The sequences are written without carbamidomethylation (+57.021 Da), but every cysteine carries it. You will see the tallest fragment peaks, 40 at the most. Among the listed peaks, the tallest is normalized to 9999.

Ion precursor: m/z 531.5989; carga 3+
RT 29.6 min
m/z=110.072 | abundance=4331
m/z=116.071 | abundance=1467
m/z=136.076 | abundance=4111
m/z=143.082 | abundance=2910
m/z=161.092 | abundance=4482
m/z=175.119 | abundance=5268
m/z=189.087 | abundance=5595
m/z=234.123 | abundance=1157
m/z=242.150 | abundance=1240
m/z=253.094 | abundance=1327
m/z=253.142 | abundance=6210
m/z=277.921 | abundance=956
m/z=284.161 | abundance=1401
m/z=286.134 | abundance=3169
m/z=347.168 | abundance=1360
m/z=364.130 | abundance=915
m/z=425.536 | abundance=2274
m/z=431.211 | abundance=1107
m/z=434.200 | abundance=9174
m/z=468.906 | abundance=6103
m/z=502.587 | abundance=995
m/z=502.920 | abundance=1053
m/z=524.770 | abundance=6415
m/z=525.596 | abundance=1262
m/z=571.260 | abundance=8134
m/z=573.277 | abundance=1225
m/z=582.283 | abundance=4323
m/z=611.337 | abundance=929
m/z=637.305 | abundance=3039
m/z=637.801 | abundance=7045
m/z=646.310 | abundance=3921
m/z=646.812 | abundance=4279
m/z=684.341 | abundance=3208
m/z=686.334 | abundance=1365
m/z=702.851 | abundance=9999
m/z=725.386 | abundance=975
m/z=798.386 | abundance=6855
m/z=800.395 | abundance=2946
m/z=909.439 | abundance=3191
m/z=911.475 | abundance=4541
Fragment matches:
ion	m/z
y12^2	702.851
y4	434.200
y5	571.260
y11-NH3^2	637.801
y7	798.386
y9^2	524.770
y12^3	468.906
b2	189.087
y1	175.119
y8	911.475
a2	161.092
immonium H	110.072
y10^2	582.283
y11^2 iso1	646.812
y11^2	646.310
y6	684.341
b8	909.439
y5^2	286.134
y11-H2O^2	637.305
b3-H2O	284.161
y3	347.168
DH internal	253.094
prec-H2O^3	525.596
LQ internal	242.150
y10-H2O^2	573.277
y11^3	431.211
y13^3 iso1	502.920
y13^3	502.587
Proposed peptide: STLQDHLNIHSGDR
Confidence: very high
Modified residues: none
Chemical formula: C65H105N23O24
Calculated monoisotopic mass: 1591.7703 Da
Mass error: +2.9 ppm
Share of listed intensity explained: 81%
Bonds covered: 12 of 13
Source protein: Zinc finger and BTB domain-containing protein 6 (ZBTB6, Q15916)
Observed mass: 1591.775 Da
Residues the ladder does not order: G12-D13

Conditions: In terms of species, the sample is from Homo sapiens. Protein digestion was performed with trypsin. Fragmentation type: HCD.